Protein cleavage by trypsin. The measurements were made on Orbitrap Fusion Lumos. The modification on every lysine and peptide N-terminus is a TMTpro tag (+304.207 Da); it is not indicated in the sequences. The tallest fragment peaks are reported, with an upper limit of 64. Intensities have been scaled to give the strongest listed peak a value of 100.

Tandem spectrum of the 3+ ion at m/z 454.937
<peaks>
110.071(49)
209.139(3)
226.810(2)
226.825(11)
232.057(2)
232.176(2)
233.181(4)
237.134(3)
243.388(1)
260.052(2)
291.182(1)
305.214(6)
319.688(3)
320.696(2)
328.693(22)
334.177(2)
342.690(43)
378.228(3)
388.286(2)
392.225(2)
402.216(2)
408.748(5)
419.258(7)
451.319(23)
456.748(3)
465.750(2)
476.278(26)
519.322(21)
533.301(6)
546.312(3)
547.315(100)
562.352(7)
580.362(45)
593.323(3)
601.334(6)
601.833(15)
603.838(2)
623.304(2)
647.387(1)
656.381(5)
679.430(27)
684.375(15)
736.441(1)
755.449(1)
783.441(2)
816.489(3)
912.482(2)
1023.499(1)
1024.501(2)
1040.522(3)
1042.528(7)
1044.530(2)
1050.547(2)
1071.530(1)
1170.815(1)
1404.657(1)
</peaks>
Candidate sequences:
1. NGAHVEK [0.99]
Modified residues: only the fixed ones; Chemical formula: C47[13C]14H101N13[15N]4O17; Calculated mass: 1361.7912 Da; Cleavages seen: 6 of 6; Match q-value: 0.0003; Residues the ladder does not order: none
Peak labels:
immonium H	110.071
int(HV-CO)	209.139
int(HV)	237.134
tag ion	305.214
b4-NH3++	334.177
b4++	342.690
b5++	392.225
y4++	408.748
b1+	419.258
y1+	451.319
b6++	456.748
b2+	476.278
a3+	519.322
b3+	547.315
y2-H2O+	562.352
y2+	580.362
a4+	656.381
y3+	679.430
b4+	684.375
a5+	755.449
b5+	783.441
y4+	816.489
b6+	912.482